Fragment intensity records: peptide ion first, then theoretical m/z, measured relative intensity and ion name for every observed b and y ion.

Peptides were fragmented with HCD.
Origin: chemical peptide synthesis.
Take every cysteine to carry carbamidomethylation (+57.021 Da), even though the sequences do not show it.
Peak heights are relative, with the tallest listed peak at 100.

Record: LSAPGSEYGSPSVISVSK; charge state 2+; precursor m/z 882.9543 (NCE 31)
747.38 : 100 (y15^2+),
960.54 : 33 (y10),
816.48 : 27 (y8),
420.25 : 24 (y4),
1123.60 : 23 (y11),
234.14 : 21 (y2),
1493.75 : 14 (y15),
533.33 : 10 (y5),
1396.70 : 9 (y14),
903.51 : 8 (y9),
1252.64 : 8 (y12),
147.11 : 7 (y1),
1339.67 : 6 (y13),
333.21 : 6 (y3),
272.16 : 5 (b3),
632.40 : 2 (y6),
642.31 : 2 (b7),
862.39 : 2 (b9),
805.37 : 1 (b8),
670.34 : 1 (y13^2+),
201.12 : 1 (b2)

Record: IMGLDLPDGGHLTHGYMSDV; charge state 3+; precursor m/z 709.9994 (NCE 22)
942.43 : 100 (y18^2+),
857.38 : 20 (y16^2+),
1007.95 : 18 (y19^2+),
245.13 : 17 (b2),
743.33 : 15 (y14^2+),
799.87 : 10 (y15^2+),
302.15 : 6 (b3),
913.92 : 4 (y17^2+),
904.93 : 3 (b17^2+),
530.26 : 3 (b5),
1485.64 : 3 (y14),
1005.96 : 2 (b19^2+),
415.24 : 2 (b4),
839.41 : 2 (b16^2+),
948.44 : 2 (b18^2+),
637.29 : 1 (y12^2+),
643.35 : 1 (b6),
233.11 : 1 (y2),
451.19 : 1 (y4),
118.09 : 1 (y1),
1273.56 : 1 (y12)

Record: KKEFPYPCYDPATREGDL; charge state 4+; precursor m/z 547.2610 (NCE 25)
664.80 : 100 (b10^2+),
132.10 : 66 (y1),
690.34 : 52 (y6),
129.10 : 47 (b2^2+),
525.76 : 44 (b8^2+),
429.72 : 37 (y8^2+),
685.65 : 33 (b17^3+),
397.22 : 31 (b6^2+),
858.43 : 27 (y8),
607.29 : 24 (b9^2+),
533.31 : 18 (b4),
713.33 : 17 (b11^2+),
793.42 : 17 (b6),
748.85 : 13 (b12^2+),
443.54 : 8 (b10^3+),
647.31 : 8 (b16^3+)